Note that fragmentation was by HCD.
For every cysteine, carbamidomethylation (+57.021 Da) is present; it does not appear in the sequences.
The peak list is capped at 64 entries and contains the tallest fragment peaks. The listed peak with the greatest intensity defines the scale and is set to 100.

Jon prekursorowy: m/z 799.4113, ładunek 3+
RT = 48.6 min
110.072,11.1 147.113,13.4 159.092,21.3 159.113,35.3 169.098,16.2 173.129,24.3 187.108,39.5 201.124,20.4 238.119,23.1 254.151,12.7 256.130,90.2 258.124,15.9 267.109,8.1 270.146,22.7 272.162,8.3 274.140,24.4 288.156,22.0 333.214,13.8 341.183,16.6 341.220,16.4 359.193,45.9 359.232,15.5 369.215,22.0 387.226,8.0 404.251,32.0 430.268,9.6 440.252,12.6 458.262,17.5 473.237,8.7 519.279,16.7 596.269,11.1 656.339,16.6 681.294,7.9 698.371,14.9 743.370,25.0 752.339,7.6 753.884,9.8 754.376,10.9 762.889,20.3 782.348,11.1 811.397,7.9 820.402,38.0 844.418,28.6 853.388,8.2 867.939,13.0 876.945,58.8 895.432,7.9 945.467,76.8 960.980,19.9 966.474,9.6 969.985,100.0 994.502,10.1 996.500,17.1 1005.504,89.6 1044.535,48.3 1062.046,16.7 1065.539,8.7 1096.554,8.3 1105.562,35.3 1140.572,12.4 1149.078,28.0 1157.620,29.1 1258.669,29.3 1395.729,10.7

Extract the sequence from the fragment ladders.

The precursor has m/z 799.4113 and charge 3+, which gives a neutral mass of 2395.212 Da.

Beginning at water plus a proton (19.018), read the y ions from the C-terminus:
y1 147.113: +128.095 = K
y3 333.214: +186.101 = a gap consistent with S + V
y4 404.251: +71.037 = A
y5 519.279: +115.028 = D
y6 656.339: +137.060 = H
y7 743.370: +87.031 = S
y8 844.418: +101.048 = T
y9 945.467: +101.049 = T
y10 1044.535: +99.068 = V
y11 1157.620: +113.085 = L/I
y12 1258.669: +101.049 = T
y13 1395.729: +137.060 = H
Remaining mass between the last y ion and MH+: 1000.49 = a gap (residues unknown)

Take a proton (1.007) as the start and read the b series from the N-terminus:
b2 187.108: +186.101 = a gap consistent with S + V
b3 274.140: +87.032 = S
b4 387.226: +113.086 = L/I
b5 458.262: +71.036 = A

Between the cleavages of b 458.262 and y 1395.729, by the precursor mass: 543.24 = a gap (residues unknown)

From these steps alone: [186.101 Da]SLA[543.24 Da]HTLVTTSHDA[186.101 Da]K. L stands for leucine or isoleucine, which have the same mass.

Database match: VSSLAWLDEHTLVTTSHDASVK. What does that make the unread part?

The gap of 186.101 is VS, calculated 186.100.
The gap of 543.24 is WLDE, calculated 543.233.
The gap of 186.101 is SV, calculated 186.100.
The peptide's calculated mass is 2395.202 Da.

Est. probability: 0.99
Peaks accounted for: y17++ 969.985, b3-H2O 256.130, y18++ 1005.504, y9 945.467, y16++ 876.945, y10 1044.535, internal SSLA 359.193, b2 187.108, y15++ 820.402, y20++ 1105.562, a2 159.113, y4 404.251, y12 1258.669, y11 1157.620, y8 844.418, y21++ 1149.078, y7 743.370, b3 274.140, internal SL-CO 173.129, internal SSL-H2O 270.146, b4-H2O 369.215, internal SSL 288.156, W immonium 159.092, internal SL 201.124, y14++ 762.889, y17-H2O++ 960.980, b5 458.262, y18-H2O++ 996.500, y5 519.279, y19++ 1062.046, y6 656.339, b2-H2O 169.098, internal AW 258.124, a4 359.232, y13++ 698.371, y3 333.214, y1 147.113, y16-H2O++ 867.939, internal SLA-H2O 254.151, b5-H2O 440.252, H immonium 110.072, y14-NH3++ 754.376, y13 1395.729, y14-H2O++ 753.884, a5 430.268, y9++ 473.237, internal SLA 272.162, y20-H2O++ 1096.554, internal EH 267.109, b4 387.226, y15-H2O++ 811.397